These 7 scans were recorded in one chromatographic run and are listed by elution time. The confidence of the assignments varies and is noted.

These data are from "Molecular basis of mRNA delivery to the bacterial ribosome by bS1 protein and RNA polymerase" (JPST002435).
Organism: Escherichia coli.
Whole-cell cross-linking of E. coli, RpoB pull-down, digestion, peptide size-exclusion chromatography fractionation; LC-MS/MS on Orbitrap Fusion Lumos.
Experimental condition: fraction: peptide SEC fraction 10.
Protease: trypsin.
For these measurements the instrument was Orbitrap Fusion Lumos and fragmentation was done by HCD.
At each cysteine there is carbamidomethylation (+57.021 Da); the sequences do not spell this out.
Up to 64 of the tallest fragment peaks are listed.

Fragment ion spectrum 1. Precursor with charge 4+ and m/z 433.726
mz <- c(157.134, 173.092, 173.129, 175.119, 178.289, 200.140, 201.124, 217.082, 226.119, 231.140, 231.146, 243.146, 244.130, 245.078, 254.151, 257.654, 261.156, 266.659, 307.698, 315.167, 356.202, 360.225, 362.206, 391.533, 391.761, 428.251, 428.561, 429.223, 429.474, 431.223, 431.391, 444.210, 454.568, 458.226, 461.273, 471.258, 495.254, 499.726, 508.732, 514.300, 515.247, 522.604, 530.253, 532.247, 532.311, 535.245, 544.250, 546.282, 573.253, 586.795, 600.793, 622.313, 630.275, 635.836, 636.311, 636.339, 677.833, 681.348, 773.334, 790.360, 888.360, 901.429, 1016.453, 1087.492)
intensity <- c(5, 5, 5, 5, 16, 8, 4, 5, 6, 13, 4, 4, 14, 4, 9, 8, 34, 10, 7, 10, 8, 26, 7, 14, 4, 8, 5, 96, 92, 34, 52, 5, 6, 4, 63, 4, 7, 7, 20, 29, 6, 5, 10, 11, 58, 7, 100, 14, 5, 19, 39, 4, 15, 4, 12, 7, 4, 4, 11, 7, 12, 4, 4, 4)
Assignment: AKDEADE(+14.02)KDAIATVNK
Est. probability: 85%
Modifications: methylation on E7
Observed mass: 1730.875 Da
Marked peaks: {"261.16": "y2", "360.23": "y3", "461.27": "y4", "231.14": "y4^2", "532.31": "y5", "266.66": "y5^2", "200.14": "b2", "315.17": "b3", "444.21": "b4", "515.25": "b5", "630.28": "b6", "773.33": "b7", "901.43": "b8", "1016.45": "b9", "508.73": "b9^2", "1087.49": "b10", "544.25": "b10^2", "600.79": "b11^2", "636.31": "b12^2", "458.23": "b13^3", "243.15": "y2-H2O", "244.13": "y2-NH3", "514.30": "y5-H2O", "257.65": "y5-H2O^2", "635.84": "y12-H2O^2", "499.73": "b9-H2O^2", "535.25": "b10-H2O^2", "677.83": "b13-H2O^2", "429.22": "prec-H2O^4", "173.09": "internal AT", "173.13": "internal TV-CO", "201.12": "internal TV", "217.08": "internal DE-CO", "245.08": "internal DE", "428.25": "internal KDAI", "429.47": "prec-H2O^4 M+1"}

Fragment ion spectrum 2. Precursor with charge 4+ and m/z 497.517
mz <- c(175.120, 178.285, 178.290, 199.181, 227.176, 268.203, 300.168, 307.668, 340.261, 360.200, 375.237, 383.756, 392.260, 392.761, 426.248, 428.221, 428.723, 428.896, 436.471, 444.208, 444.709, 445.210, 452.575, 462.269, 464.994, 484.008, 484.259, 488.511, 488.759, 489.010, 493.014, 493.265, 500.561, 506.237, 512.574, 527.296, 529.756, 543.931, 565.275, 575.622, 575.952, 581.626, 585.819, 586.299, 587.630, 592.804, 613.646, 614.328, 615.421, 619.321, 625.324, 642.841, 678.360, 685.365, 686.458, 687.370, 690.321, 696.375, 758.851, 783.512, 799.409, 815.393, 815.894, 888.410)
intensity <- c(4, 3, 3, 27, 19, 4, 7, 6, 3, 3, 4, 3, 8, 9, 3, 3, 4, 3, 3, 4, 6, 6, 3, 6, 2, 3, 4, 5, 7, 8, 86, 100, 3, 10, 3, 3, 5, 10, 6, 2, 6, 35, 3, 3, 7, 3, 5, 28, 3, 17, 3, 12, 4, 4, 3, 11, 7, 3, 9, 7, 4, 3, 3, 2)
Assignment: ILILHADHEQNAST(-18.01)STVR
Est. probability: 65%
Next best: ILILHADHEQNASTS(-18.01)TVR - 15%; ILILHADHEQNAS(-18.01)TSTVR - 10%
The doubt is over which residue is modified.
Observed mass: 1986.039 Da
Marked peaks under the best match: {"175.12": "y1", "375.24": "y3", "462.27": "y4", "587.63": "y16^3", "625.32": "y17^3", "227.18": "b2", "340.26": "b3", "585.82": "b10^2", "642.84": "b11^2", "428.90": "b11^3", "678.36": "b12^2", "452.58": "b12^3", "527.30": "y5-H2O", "614.33": "y6-H2O", "307.67": "y6-H2O^2", "685.37": "y7-H2O", "799.41": "y8-H2O", "690.32": "y13-H2O^2", "758.85": "y14-H2O^2", "815.39": "y15-H2O^2", "199.18": "a2", "493.01": "prec-H2O^4", "493.27": "prec-NH3^4", "815.89": "y15-H2O^2 M+1"}

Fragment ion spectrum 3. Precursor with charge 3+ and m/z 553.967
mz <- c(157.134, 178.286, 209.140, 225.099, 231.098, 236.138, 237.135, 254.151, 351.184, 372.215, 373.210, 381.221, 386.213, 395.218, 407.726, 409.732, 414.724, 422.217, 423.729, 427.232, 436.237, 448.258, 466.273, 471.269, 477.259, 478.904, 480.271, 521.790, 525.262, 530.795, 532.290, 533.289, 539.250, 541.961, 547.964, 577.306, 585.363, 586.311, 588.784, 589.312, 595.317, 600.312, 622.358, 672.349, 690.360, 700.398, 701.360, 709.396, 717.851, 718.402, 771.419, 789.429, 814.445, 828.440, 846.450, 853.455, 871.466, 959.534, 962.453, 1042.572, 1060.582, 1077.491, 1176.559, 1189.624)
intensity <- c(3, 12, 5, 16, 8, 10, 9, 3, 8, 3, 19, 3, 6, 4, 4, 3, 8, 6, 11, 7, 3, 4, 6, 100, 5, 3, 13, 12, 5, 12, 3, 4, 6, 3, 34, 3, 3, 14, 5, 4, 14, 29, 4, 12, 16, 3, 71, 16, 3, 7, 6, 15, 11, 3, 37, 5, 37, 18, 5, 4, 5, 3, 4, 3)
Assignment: SHPPIGTVGLTEPQAR
Est. probability: 99%
Modifications: none
Observed mass: 1658.879 Da
Marked peaks: {"471.27": "y4", "236.14": "y4^2", "600.31": "y5", "701.36": "y6", "351.18": "y6^2", "814.45": "y7", "407.73": "y7^2", "871.47": "y8", "436.24": "y8^2", "718.40": "y14^2", "225.10": "b2", "532.29": "b5", "589.31": "b6", "690.36": "b7", "789.43": "b8", "395.22": "b8^2", "846.45": "b9", "423.73": "b9^2", "959.53": "b10", "480.27": "b10^2", "1060.58": "b11", "530.80": "b11^2", "1189.62": "b12", "595.32": "b12^2", "853.46": "y8-H2O", "427.23": "y8-H2O^2", "477.26": "y9-NH3^2", "709.40": "y14-H2O^2", "672.35": "b7-H2O", "771.42": "b8-H2O", "386.21": "b8-H2O^2", "828.44": "b9-H2O", "414.72": "b9-H2O^2", "1042.57": "b11-H2O", "521.79": "b11-H2O^2", "586.31": "b12-H2O^2", "547.96": "prec-H2O^3", "231.10": "internal TE"}

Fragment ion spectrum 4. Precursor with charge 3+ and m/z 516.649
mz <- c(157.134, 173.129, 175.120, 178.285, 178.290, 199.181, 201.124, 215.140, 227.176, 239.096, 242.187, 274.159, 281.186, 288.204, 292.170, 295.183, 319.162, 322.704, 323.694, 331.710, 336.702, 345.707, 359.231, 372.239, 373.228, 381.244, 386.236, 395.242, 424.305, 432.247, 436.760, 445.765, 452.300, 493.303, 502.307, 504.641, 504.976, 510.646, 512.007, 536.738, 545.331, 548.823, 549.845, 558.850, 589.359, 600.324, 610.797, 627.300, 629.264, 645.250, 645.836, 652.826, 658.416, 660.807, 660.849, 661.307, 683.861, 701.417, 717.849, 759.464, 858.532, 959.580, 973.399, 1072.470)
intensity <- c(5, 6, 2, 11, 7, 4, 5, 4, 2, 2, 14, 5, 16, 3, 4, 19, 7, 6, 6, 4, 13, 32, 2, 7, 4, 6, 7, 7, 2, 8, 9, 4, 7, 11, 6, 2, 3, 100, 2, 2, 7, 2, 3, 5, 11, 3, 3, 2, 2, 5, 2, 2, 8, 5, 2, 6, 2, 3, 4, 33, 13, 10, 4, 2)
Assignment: VRPVHTVTLLLGDK
Est. probability: 99%
Modifications: none
Observed mass: 1546.925 Da
Marked peaks: {"319.16": "y3", "432.25": "y4", "545.33": "y5", "658.42": "y6", "759.46": "y7", "858.53": "y8", "959.58": "y9", "548.82": "y10^2", "452.30": "b4", "589.36": "b5", "295.18": "b5^2", "345.71": "b6^2", "395.24": "b7^2", "445.77": "b8^2", "502.31": "b9^2", "558.85": "b10^2", "701.42": "b13^2", "336.70": "b6-H2O^2", "386.24": "b7-H2O^2", "436.76": "b8-H2O^2", "493.30": "b9-H2O^2", "549.85": "b10-H2O^2", "424.31": "a4", "510.65": "prec-H2O^3", "173.13": "internal TV-CO", "199.18": "internal LL-CO", "201.12": "internal TV", "215.14": "internal TL", "227.18": "internal LL"}

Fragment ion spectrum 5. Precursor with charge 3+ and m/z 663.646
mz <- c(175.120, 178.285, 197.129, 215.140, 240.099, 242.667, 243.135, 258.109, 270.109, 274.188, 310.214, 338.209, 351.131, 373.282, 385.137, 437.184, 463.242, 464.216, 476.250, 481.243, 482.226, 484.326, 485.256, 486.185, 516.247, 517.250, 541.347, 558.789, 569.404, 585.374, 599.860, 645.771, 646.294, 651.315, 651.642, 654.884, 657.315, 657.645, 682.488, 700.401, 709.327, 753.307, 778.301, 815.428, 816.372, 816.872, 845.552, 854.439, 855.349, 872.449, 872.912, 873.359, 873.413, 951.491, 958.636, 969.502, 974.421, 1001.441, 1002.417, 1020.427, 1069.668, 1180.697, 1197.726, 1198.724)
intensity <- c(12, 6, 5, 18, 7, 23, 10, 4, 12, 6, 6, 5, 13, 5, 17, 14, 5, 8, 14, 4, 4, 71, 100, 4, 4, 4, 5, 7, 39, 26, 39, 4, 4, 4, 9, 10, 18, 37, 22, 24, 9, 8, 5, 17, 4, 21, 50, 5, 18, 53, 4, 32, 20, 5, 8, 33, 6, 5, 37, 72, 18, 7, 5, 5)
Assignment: ELLSQYDFPGDDTPIVR with an aluminium ion in place of three protons (+23.958 Da) (unlocalised)
Est. probability: 90%
Observed mass: 1987.916 Da
Marked peaks: {"175.12": "y1", "274.19": "y2", "484.33": "y4", "242.67": "y4^2", "585.37": "y5", "700.40": "y6", "815.43": "y7", "872.45": "y8", "969.50": "y9", "485.26": "y9^2", "558.79": "y10^2", "243.14": "b2", "873.36": "b7", "1020.43": "b8", "854.44": "y8-H2O", "951.49": "y9-H2O", "476.25": "y9-H2O^2", "338.21": "b3-H2O", "855.35": "b7-H2O", "1002.42": "b8-H2O", "215.14": "a2", "657.65": "prec-H2O^3", "270.11": "internal PGD", "310.21": "internal PIV", "385.14": "internal PGDD", "486.19": "internal PGDDT"}

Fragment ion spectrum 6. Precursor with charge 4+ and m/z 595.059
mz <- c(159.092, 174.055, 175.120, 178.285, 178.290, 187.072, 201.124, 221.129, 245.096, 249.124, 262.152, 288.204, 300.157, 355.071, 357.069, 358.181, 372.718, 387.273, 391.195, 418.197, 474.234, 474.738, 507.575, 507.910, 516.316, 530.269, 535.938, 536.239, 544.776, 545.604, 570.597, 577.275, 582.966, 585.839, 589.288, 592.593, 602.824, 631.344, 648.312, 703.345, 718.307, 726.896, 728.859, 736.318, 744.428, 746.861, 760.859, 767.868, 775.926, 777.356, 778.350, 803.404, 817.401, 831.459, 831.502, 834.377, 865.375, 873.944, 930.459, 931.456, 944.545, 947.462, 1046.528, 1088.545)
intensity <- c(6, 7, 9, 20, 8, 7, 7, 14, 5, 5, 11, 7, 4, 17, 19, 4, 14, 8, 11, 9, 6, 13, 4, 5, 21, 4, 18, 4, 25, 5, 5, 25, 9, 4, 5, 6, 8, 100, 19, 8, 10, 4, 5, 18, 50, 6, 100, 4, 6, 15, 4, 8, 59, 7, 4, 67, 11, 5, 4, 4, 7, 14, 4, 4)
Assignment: KM(+15.99)VEREEAVVW(+31.99)DILDEVIR
Est. probability: 85%
Modifications: oxidation on M2 and dioxidation on W11
Observed mass: 2376.207 Da
Marked peaks: {"175.12": "y1", "288.20": "y2", "387.27": "y3", "516.32": "y4", "631.34": "y5", "744.43": "y6", "372.72": "y6^2", "1088.55": "b9", "544.78": "b9^2", "703.35": "b11^2", "760.86": "b12^2", "507.58": "b12^3", "817.40": "b13^2", "873.94": "b14^2", "582.97": "b14^3", "931.46": "b15^2", "358.18": "b3-NH3", "300.16": "internal EAV", "159.09": "imm. W", "507.91": "b12^3 M+1"}

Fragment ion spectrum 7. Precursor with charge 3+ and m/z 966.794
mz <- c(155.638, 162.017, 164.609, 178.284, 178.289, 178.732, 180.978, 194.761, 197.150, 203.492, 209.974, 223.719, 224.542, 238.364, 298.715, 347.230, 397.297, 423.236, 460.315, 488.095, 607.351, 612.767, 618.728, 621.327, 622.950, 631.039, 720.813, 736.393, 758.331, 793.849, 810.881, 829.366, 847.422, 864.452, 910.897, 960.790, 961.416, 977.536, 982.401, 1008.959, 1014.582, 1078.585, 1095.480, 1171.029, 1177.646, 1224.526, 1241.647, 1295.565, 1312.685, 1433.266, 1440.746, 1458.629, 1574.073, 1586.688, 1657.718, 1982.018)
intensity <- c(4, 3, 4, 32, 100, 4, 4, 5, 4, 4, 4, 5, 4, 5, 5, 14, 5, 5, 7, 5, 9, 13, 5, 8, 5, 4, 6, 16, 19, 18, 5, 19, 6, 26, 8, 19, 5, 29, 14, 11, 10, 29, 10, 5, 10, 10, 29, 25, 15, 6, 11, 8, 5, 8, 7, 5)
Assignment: FGEMEVW(+31.99)ALEAYGAAYTLQEM(+15.99)LTVK
Est. probability: 65%
Next best: FGEM(+31.99)EVWALEAYGAAYTLQEM(+15.99)LTVK - 20%
The doubt is over which residue is modified.
Observed mass: 2897.360 Da
Marked peaks under the best match: {"347.23": "y3", "460.32": "y4", "607.35": "y5", "736.39": "y6", "864.45": "y7", "977.54": "y8", "1078.59": "y9", "1241.65": "y10", "621.33": "y10^2", "1312.69": "y11", "1440.75": "y13", "982.40": "b8", "1095.48": "b9", "1224.53": "b10", "1295.57": "b11", "1458.63": "b12", "1586.69": "b14", "1657.72": "b15", "847.42": "y7-NH3", "1014.58": "y9-CH4SO", "1177.65": "y10-CH4SO", "960.79": "prec-H2O^3"}